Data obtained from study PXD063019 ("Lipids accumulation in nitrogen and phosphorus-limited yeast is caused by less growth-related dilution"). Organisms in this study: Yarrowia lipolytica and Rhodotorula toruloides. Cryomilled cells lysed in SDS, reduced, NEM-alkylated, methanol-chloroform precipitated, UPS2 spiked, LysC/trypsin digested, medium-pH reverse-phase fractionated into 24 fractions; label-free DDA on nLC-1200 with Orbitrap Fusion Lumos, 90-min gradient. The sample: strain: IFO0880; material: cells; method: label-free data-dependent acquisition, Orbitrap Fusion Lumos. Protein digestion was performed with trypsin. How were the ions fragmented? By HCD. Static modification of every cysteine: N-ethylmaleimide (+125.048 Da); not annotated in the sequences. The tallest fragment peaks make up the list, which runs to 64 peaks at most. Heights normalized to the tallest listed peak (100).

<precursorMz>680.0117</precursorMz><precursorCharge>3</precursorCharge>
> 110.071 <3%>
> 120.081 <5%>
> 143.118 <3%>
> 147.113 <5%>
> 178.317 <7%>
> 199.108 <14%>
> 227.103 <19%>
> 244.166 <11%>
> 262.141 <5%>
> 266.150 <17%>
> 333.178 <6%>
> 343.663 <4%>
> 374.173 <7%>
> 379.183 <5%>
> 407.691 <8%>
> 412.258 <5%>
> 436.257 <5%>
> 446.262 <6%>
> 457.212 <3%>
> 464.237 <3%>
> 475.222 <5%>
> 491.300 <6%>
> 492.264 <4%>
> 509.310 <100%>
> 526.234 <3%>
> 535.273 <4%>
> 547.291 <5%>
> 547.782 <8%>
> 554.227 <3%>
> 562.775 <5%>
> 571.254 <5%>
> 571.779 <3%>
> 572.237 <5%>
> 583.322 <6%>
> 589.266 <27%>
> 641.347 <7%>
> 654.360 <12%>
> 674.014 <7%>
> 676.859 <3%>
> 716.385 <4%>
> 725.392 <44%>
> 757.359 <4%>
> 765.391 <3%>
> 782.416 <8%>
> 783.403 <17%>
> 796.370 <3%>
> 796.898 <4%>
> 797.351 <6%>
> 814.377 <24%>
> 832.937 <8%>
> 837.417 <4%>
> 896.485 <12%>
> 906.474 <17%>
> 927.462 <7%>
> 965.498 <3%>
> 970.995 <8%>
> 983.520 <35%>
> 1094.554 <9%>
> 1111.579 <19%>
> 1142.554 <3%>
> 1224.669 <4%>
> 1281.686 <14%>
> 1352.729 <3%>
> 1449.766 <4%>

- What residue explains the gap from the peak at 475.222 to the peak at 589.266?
  Observed 114.044, residue mass 114.043, matched to asparagine (N).

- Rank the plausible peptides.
  PEFTNPAGLQSLEAHLADK (confidence 0.99)

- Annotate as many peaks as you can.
  y1 at 147.113; y2 at 262.141; y3 at 333.178; y4 at 446.262; y5 at 583.322; y6 at 654.360; y7 at 783.403; y8 at 896.485; y9 at 983.520; y9++ at 492.264; y10 at 1111.579; y11 at 1224.669; y12 at 1281.686; y12++ at 641.347; y13 at 1352.729; y13++ at 676.859; y14 at 1449.766; y14++ at 725.392; y15++ at 782.416; y16++ at 832.937; y17++ at 906.474; y18++ at 970.995; b2 at 227.103; b3 at 374.173; b4 at 475.222; b5 at 589.266; b7 at 757.359; b8 at 814.377; b9 at 927.462; b11 at 1142.554; b15++ at 796.898; y7-H2O at 765.391; y10-NH3 at 1094.554; y10-H2O++ at 547.291; y10-NH3++ at 547.782; y14-H2O++ at 716.385; b4-H2O at 457.212; b5-H2O at 571.254; b5-NH3 at 572.237; b8-H2O at 796.370; b8-NH3 at 797.351; a2 at 199.108; prec-H2O+++ at 674.014; imm H at 110.071; imm F at 120.081

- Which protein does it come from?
  Elongation factor 1-beta (Rt10032_c10g4307, A0A511KIT1, Rhodotorula toruloides), residues 4 to 22; number of other genes with the same peptide: 2.

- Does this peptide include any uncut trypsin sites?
  There are none.

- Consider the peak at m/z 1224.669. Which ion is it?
  m/z 1224.669: y11, the last 11 residues (LQSLEAHLADK), charge 1+.

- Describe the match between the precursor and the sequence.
  The m/z calculates to 680.0128, so the error is -1.7 ppm.